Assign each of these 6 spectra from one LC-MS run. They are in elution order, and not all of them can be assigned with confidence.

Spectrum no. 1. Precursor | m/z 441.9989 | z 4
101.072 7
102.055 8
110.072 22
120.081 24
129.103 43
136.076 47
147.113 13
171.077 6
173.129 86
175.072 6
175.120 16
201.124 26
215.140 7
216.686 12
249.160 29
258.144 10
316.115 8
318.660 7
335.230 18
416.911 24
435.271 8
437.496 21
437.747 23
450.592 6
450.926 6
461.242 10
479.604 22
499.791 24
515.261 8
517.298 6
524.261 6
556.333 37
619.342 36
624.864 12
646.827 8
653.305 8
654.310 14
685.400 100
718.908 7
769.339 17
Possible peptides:
#1 QSLSTHLEAEKPLRR: 99%
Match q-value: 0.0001
Stretches of unproven order: Q1-S2, A9-E10, K11-R14
Peak annotations: 175.120 is y1; 335.230 is y5^2; 435.271 is y7^2; 499.791 is y8^2; 556.333 is y9^2; 624.864 is y10^2; 416.911 is y10^3; 450.592 is y11^3; 718.908 is y12^2; 479.604 is y12^3; 517.298 is y13^3; 318.660 is b6-18^2; 101.072 is a1; 437.496 is precursor-18^4; 437.747 is precursor-17^4; 102.055 is immonium E; 110.072 is immonium H; 450.926 is y11^3 iso1

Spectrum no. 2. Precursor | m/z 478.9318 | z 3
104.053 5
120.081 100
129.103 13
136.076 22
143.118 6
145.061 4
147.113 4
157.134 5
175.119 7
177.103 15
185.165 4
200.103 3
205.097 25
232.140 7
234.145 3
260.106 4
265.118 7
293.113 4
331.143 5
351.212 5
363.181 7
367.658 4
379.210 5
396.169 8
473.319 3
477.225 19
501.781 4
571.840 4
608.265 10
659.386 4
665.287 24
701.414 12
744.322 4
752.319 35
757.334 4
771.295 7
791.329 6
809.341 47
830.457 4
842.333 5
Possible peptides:
#1 YEALKEPMVARK: 90%
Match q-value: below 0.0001
Stretches of unproven order: Y1-E2, A3-K5, P7-M8, V9-R11
Peak annotations: 147.113 is y1; 473.319 is y4; 701.414 is y6; 351.212 is y6^2; 830.457 is y7; 571.840 is y10^2; 293.113 is b2; 129.103 is y1-18; 265.118 is a2; 104.053 is immonium M; 136.076 is immonium Y

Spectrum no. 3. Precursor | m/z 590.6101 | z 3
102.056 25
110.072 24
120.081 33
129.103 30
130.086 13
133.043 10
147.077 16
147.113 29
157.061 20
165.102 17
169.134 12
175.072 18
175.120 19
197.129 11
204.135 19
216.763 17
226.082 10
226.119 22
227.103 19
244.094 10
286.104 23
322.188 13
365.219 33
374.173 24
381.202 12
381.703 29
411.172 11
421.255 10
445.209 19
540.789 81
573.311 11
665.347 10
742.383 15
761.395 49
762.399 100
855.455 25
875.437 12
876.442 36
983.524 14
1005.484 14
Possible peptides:
#1 HLGHC(cam)TDTDDTSLLGK: 60%
Peak annotations: 147.113 is y1; 204.135 is y2; 411.172 is b7^2; 129.103 is y1-18; 130.086 is y1-17; 110.072 is immonium H; 133.043 is immonium C(cam)

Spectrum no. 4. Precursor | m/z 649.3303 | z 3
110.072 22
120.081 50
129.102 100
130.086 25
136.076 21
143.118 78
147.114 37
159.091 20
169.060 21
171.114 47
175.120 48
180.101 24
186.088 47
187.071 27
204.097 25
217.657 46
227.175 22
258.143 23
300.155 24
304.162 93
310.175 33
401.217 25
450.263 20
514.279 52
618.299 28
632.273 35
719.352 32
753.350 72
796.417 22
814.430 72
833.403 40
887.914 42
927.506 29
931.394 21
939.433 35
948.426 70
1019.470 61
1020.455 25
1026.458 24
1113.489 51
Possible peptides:
#1 LKTSPTEGLADNTNDLEK: 90%
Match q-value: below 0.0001
Stretches of unproven order: L1-G8, N14-E17
Peak annotations: 147.114 is y1; 618.299 is y5; 719.352 is y6; 833.403 is y7; 948.426 is y8; 1019.470 is y9; 814.430 is b8; 927.506 is b9; 129.102 is y1-18; 130.086 is y1-17; 258.143 is y2-18; 931.394 is y8-17; 796.417 is b8-18; 300.155 is int. EGL
Probably mixed in: GQSSWGTGESFR/2 at m/z 649.79, with 175.120 is y1; 186.088 is b2; 753.350 is y7; 939.433 is y8; 1026.458 is y9; 1113.489 is y10

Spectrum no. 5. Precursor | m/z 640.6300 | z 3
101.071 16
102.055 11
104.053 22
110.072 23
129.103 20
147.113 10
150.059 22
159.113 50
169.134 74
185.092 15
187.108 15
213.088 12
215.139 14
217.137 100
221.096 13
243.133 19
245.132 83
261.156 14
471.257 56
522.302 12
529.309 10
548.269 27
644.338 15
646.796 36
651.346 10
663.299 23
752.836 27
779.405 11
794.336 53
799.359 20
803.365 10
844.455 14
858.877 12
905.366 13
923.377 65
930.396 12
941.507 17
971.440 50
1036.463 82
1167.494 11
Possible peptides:
#1 SVQTPDPSHPYGFSNMR: 90%
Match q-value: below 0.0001
Stretches of unproven order: S1-V2, P5-D6, P7-H9, P10-R17
Peak annotations: 971.440 is y8; 646.796 is y11^2; 752.836 is y13^2; 803.365 is y14^2; 187.108 is b2; 858.877 is y15-17^2; 159.113 is a2; 101.071 is immonium Q; 104.053 is immonium M; 110.072 is immonium H
Probably mixed in: LMIEMDGTENK/2 at m/z 640.80, with 147.113 is y1; 245.132 is b2; 261.156 is y2; 548.269 is y5; 663.299 is y6; 794.336 is y7; 923.377 is y8; 1036.463 is y9

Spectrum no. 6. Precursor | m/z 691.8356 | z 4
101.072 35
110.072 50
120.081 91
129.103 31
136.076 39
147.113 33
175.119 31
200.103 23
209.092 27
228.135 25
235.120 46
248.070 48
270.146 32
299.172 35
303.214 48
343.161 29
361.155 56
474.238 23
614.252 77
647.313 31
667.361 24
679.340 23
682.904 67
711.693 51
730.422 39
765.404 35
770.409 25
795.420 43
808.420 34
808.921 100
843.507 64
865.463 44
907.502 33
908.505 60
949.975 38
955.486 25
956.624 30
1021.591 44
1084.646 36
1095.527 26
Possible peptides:
#1 QPFSGDPHMVSVHIHFSNSSDTPIK: 60%
Peak annotations: 147.113 is y1; 1095.527 is y10; 949.975 is y17^2; 679.340 is y18^3; 711.693 is y19^3; 129.103 is y1-18; 209.092 is b2-17; 614.252 is b6-18; 101.072 is a1; 110.072 is immonium H; 120.081 is immonium F
Probably mixed in: QAVQILQQVTVR/2 at m/z 691.91, with 175.119 is y1; 200.103 is b2; 299.172 is b3; 730.422 is y6; 843.507 is y7; 1084.646 is y9

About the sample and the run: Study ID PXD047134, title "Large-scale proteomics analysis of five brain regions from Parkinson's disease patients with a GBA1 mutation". Taxon: Homo sapiens. Experimental condition: material: brain tissue; clinical group: idiopathic Parkinson's disease. The digest was prepared with trypsin. Instrument: Q Exactive HF, HCD.